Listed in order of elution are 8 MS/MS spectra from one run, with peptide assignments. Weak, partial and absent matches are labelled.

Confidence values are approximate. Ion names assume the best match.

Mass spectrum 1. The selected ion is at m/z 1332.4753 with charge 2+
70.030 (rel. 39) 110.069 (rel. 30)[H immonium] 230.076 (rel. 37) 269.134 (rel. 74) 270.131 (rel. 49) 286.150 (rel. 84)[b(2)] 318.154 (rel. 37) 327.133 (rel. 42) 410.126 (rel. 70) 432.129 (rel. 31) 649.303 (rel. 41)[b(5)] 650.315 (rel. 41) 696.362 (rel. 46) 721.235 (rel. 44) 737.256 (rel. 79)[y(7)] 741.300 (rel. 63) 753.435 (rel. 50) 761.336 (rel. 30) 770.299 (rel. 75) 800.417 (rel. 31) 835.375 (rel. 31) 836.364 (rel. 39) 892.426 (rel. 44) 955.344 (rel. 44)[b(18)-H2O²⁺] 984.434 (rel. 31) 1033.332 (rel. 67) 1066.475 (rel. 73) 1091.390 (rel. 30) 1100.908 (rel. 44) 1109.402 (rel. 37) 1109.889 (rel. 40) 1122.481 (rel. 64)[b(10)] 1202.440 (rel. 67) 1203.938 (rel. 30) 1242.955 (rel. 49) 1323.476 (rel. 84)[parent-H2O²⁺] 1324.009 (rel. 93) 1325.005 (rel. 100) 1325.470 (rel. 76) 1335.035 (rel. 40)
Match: ERPEHAESADGDDSNDSDSSDNADE (uncertain); alternatively ERPEHADSAEGDDSNDSDSSDNADE (outside chance)
Another sequence also explains some of the peaks.

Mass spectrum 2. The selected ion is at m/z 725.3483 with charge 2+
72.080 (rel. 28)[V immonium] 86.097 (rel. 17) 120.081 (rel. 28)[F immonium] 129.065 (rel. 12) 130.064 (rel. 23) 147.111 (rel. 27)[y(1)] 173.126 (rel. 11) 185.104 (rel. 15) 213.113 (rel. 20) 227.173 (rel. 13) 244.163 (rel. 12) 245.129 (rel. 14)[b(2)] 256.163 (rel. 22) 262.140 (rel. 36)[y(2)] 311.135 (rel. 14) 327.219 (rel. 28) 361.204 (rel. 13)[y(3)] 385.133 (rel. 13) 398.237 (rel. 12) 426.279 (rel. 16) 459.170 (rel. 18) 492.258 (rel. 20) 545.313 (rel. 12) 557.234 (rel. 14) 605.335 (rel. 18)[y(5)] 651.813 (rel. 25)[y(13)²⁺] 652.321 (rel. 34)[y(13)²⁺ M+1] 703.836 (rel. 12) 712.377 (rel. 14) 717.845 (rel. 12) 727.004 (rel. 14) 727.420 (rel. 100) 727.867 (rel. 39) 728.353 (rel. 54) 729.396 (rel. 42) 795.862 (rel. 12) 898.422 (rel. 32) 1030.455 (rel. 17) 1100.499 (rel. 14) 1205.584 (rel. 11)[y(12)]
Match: FPN(deam)GNAAATPFVDK (uncertain); alternatively FPNGN(deam)AAATPFVDK (outside chance)
These differ only in where the modification sits.

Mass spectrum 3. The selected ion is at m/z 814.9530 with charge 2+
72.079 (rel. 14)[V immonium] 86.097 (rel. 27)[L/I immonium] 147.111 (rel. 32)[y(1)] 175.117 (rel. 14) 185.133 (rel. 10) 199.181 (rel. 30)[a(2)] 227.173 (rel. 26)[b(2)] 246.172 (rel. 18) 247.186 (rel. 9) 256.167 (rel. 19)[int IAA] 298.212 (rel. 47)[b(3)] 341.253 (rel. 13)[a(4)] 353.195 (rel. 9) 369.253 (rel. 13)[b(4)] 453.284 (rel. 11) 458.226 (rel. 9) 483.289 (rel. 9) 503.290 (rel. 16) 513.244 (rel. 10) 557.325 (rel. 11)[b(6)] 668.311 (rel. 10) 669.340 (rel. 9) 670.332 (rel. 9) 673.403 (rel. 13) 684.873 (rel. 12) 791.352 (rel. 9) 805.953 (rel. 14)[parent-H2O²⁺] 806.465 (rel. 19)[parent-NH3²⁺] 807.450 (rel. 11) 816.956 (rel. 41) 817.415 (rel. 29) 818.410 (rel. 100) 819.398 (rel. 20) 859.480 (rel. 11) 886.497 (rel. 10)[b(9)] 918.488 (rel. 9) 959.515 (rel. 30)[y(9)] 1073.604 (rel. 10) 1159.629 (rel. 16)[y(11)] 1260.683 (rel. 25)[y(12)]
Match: IIAATSLTDAAQQVVK (secure)
Organism: Pseudomonas putida; Peptide ends: one end was not made by the enzyme

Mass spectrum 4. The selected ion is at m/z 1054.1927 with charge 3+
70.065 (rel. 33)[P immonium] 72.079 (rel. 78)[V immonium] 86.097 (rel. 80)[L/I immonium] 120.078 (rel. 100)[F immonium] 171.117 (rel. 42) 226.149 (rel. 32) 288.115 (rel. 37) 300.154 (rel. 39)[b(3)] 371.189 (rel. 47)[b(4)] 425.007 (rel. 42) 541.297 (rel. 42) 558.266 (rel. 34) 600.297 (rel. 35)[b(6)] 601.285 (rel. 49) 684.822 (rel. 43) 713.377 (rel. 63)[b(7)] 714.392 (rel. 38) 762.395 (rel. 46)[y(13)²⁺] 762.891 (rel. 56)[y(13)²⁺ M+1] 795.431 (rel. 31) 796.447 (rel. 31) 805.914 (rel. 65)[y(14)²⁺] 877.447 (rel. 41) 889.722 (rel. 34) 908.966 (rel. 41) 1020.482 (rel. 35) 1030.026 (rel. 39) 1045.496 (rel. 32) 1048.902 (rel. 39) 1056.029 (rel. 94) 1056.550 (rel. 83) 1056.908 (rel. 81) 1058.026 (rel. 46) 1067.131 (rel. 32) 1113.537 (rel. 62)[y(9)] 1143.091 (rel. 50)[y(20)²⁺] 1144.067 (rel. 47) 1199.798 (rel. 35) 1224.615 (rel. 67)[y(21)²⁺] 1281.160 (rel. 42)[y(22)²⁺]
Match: ALDATQLYLN(deam)EIGFSPLLSPEEEVHFAR (favoured)

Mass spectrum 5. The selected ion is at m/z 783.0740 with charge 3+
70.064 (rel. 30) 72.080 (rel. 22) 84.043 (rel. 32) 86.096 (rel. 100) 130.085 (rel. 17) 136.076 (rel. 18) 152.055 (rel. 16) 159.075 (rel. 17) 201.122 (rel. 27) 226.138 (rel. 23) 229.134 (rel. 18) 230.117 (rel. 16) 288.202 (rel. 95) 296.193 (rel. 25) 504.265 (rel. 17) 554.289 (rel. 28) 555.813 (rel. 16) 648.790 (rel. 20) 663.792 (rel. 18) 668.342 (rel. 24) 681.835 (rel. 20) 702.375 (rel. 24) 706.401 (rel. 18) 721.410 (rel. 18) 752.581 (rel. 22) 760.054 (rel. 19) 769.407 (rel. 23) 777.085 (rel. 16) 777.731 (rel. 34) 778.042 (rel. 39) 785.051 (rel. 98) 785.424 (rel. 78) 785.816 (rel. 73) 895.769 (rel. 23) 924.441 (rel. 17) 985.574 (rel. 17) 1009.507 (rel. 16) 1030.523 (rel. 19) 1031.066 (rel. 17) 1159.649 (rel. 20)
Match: no confident match

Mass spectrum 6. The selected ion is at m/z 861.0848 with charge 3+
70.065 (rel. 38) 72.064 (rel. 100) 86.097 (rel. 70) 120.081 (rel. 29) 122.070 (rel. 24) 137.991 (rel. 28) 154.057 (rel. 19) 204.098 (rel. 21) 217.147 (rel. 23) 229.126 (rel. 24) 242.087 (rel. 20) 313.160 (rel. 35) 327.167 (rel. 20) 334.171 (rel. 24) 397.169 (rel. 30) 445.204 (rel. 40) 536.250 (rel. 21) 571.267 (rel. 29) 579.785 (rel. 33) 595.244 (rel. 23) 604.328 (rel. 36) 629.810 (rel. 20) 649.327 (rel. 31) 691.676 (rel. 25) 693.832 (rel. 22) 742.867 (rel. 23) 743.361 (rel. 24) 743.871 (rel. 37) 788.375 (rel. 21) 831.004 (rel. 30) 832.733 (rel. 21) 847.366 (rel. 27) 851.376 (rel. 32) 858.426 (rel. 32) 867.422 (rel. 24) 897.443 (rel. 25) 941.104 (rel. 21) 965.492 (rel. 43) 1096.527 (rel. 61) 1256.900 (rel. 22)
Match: not identified

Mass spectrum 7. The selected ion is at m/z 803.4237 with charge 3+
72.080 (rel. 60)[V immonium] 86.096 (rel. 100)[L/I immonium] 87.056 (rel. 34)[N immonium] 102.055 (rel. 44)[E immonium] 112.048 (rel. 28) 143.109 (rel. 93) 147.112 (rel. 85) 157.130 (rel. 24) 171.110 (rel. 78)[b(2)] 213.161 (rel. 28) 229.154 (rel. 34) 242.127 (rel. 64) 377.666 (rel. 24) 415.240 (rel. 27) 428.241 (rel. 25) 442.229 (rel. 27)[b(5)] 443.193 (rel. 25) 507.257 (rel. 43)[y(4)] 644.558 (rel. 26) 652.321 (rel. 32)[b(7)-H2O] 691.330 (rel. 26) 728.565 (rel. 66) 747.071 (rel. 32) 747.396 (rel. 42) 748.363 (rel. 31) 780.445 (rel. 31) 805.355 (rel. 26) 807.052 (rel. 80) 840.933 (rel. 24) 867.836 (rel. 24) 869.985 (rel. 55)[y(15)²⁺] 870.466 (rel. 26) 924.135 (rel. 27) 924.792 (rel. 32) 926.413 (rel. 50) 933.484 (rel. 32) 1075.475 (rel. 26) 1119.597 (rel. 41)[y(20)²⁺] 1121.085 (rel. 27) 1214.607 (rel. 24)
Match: AVEAADLIINIGHDVIEKPPFF (uncertain)

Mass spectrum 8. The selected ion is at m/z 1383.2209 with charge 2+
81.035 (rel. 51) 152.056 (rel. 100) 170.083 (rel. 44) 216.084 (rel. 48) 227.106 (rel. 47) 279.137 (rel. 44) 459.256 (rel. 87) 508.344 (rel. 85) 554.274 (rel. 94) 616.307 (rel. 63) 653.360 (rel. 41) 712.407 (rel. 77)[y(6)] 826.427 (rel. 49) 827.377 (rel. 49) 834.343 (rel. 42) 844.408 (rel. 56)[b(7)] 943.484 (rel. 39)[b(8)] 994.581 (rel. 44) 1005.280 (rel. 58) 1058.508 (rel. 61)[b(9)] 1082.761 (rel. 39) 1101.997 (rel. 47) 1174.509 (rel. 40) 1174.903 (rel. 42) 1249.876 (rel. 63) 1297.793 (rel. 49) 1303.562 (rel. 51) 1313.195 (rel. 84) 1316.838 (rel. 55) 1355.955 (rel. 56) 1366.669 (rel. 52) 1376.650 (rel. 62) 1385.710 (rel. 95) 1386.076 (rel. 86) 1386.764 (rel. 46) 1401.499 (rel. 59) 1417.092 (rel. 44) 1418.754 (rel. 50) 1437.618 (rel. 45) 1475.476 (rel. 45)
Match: DLPEFIEVDLANAEIGTIIHLSDLK (uncertain)

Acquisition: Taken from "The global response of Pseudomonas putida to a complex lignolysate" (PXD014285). Species sampled: Pseudomonas putida KT2440. Recorded for this sample: strain: KT2440; material: cell pellet; time: 10 hours. The digestion used trypsin. The experiment used 6550 iFunnel Q-TOF LC/MS as its mass spectrometer.